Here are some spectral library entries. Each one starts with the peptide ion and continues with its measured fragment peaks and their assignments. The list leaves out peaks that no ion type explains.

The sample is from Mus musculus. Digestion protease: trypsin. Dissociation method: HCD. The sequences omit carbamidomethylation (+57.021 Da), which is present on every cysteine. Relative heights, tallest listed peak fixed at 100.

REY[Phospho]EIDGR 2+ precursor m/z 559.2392
102.055 4 imm. E
112.087 21 imm. R-NH3
129.114 2 a1
136.076 3 imm. Y
157.108 5 y1-H2O
158.092 19 y1-NH3
175.119 17 y1
215.114 12 y2-NH3
216.042 10 imm. Y(ph)
232.140 100 y2
258.156 2 a2
269.124 6 b2-NH3
286.151 6 b2
330.141 2 y3-NH3
347.167 4 y3
373.079 3 int(EY[Phospho])
460.252 3 y4
512.154 2 b3-NH3
529.180 3 b3
630.228 8 a4
641.197 6 b4-NH3
658.224 11 b4
743.312 5 a5
754.281 2 b5-NH3
771.306 6 b5
832.326 2 y6
869.307 7 b6-NH3
886.334 17 b6
926.333 2 b7-NH3
943.356 4 b7
961.369 2 y7
Confidence: 0.99